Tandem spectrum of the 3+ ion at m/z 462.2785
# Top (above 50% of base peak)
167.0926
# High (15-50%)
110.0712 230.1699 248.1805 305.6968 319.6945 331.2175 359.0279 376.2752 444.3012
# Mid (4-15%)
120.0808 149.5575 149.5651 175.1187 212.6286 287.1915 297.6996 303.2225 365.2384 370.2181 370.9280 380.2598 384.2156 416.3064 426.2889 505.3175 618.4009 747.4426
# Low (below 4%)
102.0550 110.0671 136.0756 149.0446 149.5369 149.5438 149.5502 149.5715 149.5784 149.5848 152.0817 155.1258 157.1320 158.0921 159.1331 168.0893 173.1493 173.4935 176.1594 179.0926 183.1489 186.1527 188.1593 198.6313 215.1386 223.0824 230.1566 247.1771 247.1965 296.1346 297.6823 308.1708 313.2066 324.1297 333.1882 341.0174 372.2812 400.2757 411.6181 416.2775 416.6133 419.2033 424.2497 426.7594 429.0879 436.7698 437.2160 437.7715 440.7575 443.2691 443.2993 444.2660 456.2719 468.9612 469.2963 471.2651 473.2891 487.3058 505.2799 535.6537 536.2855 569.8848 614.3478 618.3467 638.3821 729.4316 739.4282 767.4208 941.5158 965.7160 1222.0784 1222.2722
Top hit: [+229.1629]-TIH[+57.0215]ELEK[+229.1629]
Probability: 90%
PTMs: a TMT 6/10/11-plex tag on the N-terminus, carbamidomethylation on H3 and a TMT 6/10/11-plex tag on K7 | Molecular formula: C56[13C]8H107N13[15N]2O18 | Calculated monoisotopic mass: 1383.8128 Da | Precursor error: +0.7 ppm | Backbone bonds with an ion: 6 of 6 | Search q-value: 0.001 | Observed mass: 1383.814 Da | Order taken from the database: none
Peak annotations:
y(1)+ 376.2752
y(2)+ 505.3175
y(3)+ 618.4009
y(4)+ 747.4426
y(5)+ 941.5158
y(5)++ 471.2651
b(1)+ 331.2175
b(2)+ 444.3012
b(3)+ 638.3821
b(3)++ 319.6945
b(4)+ 767.4208
b(4)++ 384.2156
b(5)++ 440.7575
b(6)++ 505.2799
y(2)-H2O+ 487.3058
y(4)-H2O+ 729.4316
b(2)-H2O+ 426.2889
a(1)+ 303.2225
a(2)+ 416.3064
a(4)+ 739.4282
precursor-H2O+++ 456.2719
internal H[+57.0215]E-CO 296.1346
internal IH[+57.0215] 308.1708
internal H[+57.0215]E 324.1297
internal IH[+57.0215]E-H2O 419.2033
internal IH[+57.0215]E 437.2160
Imm-E 102.0550
Imm-H 110.0712
whole tag 230.1699

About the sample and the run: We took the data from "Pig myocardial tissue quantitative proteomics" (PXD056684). This one is from Sus scrofa domesticus. Proteins were subjected to digestion with trypsin. Tandem mass spectra were obtained on Orbitrap Fusion by means of HCD fragmentation.